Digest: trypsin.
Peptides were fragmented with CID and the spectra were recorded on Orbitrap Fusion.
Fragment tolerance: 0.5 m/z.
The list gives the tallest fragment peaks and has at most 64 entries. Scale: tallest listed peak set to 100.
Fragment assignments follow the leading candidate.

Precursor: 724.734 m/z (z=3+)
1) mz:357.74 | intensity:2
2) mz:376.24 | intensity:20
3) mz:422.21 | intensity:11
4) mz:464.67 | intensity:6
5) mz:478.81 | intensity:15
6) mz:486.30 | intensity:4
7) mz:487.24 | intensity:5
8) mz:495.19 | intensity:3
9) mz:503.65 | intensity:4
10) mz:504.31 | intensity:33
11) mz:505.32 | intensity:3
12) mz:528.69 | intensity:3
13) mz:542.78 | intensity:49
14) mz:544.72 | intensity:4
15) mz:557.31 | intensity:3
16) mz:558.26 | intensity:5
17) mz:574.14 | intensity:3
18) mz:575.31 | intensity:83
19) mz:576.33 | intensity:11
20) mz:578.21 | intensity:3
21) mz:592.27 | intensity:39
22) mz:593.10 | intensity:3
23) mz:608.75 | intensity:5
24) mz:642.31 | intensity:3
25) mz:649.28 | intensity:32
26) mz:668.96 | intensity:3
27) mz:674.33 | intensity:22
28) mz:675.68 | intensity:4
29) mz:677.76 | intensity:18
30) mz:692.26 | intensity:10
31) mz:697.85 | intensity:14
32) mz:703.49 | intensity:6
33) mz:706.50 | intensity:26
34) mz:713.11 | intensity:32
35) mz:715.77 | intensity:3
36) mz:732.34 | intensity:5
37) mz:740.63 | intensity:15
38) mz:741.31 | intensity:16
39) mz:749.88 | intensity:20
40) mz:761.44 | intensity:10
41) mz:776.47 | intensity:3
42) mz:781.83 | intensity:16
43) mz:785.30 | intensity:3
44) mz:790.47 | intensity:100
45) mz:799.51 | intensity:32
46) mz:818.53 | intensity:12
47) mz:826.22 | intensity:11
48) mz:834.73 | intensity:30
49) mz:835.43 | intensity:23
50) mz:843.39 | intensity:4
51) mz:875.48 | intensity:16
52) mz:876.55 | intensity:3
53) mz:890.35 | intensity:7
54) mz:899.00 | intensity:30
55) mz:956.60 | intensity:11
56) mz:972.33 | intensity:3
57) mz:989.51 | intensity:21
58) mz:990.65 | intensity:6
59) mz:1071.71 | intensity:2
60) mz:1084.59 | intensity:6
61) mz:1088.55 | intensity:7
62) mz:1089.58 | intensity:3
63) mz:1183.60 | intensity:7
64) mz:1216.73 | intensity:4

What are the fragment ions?
b4(2+) at 357.74; y1 at 376.24; b5(2+) at 422.21; b6(2+) at 478.81; y2-17 at 487.24; y8(2+) at 495.19; y2 at 504.31; y2 isotope at 505.32; b7(2+) at 542.78; y9(2+) at 544.72; y3-18 at 557.31; y3 at 575.31; y3 isotope at 576.33; b8(2+) at 592.27; y10(2+) at 608.75; b9(2+) at 649.28; y4 at 674.33; b10(2+) at 677.76; b11-17(2+) or b11-18(2+) at 697.85; b11(2+) at 706.50; b12-17(2+) or b12-18(2+) at 741.31; b12(2+) at 749.88; y5 at 761.44; b13-18(2+) at 790.47; b13(2+) at 799.51; y6 at 818.53; b14(2+) at 834.73; b5 at 843.39; y7 at 875.48; y7 isotope at 876.55; b15(2+) at 899.00; b6 at 956.60; y8 at 989.51; y8 isotope at 990.65; b7 at 1084.59; y9 at 1088.55; y9 isotope at 1089.58; b8 at 1183.60; y10 at 1216.73

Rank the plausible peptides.
(+229.16)-SHIM(+15.99)EIQVNGGSVAQK(+229.16) (0.99)

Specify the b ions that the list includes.
b4, b5, b6, b7, b8, b9, b10, b11, b12, b13, b14 and b15.

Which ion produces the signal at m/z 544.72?
That peak, m/z 544.72, is y9(2+): the last 9 residues (VNGGSVAQK), charge 2+.